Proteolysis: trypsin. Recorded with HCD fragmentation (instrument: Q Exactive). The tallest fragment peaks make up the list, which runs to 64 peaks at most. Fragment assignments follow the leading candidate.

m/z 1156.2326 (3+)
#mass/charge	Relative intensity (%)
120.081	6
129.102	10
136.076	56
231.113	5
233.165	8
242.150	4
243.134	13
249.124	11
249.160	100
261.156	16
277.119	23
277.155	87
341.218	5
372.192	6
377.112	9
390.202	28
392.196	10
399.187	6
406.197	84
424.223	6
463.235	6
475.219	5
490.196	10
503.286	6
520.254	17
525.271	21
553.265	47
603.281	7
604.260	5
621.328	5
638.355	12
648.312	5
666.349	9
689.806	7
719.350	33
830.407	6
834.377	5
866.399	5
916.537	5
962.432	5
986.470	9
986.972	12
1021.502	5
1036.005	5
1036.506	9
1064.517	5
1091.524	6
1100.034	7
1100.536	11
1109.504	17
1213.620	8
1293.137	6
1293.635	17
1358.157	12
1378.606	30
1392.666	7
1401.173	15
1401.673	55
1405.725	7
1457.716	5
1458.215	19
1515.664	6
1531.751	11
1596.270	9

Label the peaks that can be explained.
261.156 y2 +NK | 392.196 y3 +M | 463.235 y4 +A | 520.254 y5 +G | 648.312 y6 +Q | 719.350 y7 +A | 834.377 y8 +D | 962.432 y10 +GA | 1109.504 y11 +F | 1378.606 y14 +PGD | 689.806 y14^2 | 1515.664 y15 +H | 986.470 y19^2 | 1036.005 y20^2 +V | 1100.034 y21^2 +Q | 1293.137 y24^2 +C[Carbamidomethyl]II | 1401.173 y26^2 +SE | 1457.716 y27^2 +I | 277.155 b2 +YL | 406.197 b3 +E | 553.265 b4 +F | 666.349 b5 +I | 129.102 y1-H2O | 604.260 y12-NH3^2 | 1091.524 y21-NH3^2 | 1392.666 y26-NH3^2 | 1401.673 b25-NH3^2 | 249.160 a2 | 525.271 a4 | 638.355 a5 | 242.150 int. IQ | 243.134 int. LE | 249.124 int. EF-CO | 277.119 int. EF | 341.218 int. IQV | 372.192 int. LEF-H2O | 377.112 int. SEC[Carbamidomethyl] | 390.202 int. LEF | 490.196 int. ISEC[Carbamidomethyl] | 503.286 int. LEFI | 120.081 Imm-F | 136.076 Imm-Y | 986.972 y19^2+i | 1036.506 y20^2+i | 1100.536 y21^2+i | 1293.635 y24^2+i

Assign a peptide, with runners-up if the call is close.
1. YLEFISEC[Carbamidomethyl]IIQVLQSKHPGDFGADAQGAMNK (almost certain)

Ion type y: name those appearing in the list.
y2, y3, y4, y5, y6, y7, y8, y10, y11, y14, y15, y19, y20, y21, y24, y26 and y27.

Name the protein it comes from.
Myoglobin (MB, P02144), residues 104 to 134.

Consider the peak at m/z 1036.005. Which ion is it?
m/z 1036.005 is labelled y20^2, which refers to the last 20 residues (VLQSKHPGDFGADAQGAMNK), charge 2+.